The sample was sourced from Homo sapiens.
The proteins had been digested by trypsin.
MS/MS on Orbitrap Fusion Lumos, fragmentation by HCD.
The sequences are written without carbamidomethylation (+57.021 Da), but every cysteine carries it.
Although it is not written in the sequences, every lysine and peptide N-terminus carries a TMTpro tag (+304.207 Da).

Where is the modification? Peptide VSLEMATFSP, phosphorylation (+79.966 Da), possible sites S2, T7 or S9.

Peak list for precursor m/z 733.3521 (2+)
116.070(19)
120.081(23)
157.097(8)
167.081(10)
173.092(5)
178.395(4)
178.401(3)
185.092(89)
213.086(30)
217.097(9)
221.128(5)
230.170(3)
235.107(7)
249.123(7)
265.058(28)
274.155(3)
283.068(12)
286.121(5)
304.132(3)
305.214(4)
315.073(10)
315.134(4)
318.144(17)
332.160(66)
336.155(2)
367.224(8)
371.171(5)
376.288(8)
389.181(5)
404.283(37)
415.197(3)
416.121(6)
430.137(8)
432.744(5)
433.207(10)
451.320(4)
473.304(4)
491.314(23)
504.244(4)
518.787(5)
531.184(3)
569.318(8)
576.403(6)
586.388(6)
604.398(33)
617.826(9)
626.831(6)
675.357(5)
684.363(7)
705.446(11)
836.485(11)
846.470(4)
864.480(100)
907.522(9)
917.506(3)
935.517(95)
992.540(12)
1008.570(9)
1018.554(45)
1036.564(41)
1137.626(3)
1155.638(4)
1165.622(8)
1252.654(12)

Agreement with y2 at 283.068, y3 at 430.137 and b7 at 1036.564 is found for S9 but not for T7. Take b5 at 864.480, b6 at 935.517 and b7 at 1036.564: this evidence fits S9 and not S2. Site: S9. Peptide: VSLEMATFS[Phospho]P.

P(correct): 99%
Explained peaks:
116.070,y1
120.081,immonium F
173.092,int(AT)
185.092,y2-H3PO4
221.128,int(TF-CO)
249.123,int(TF)
265.058,y2-H2O
283.068,y2
286.121,int(MAT-H2O)
304.132,int(MAT)
305.214,cleaved tag
315.073,int(FS[Phospho])
332.160,y3-H3PO4
376.288,a1
404.283,b1
416.121,int(TFS[Phospho])
430.137,y3
433.207,y4-H3PO4
473.304,b2-H2O
491.314,b2
504.244,y5-H3PO4
531.184,y4
576.403,a3
586.388,b3-H2O
604.398,b3
684.363,precursor-H3PO4++
836.485,a5
846.470,b5-H2O
864.480,b5
907.522,a6
917.506,b6-H2O
935.517,b6
1008.570,a7
1018.554,b7-H2O
1036.564,b7
1165.622,b8-H2O
1252.654,b9-H3PO4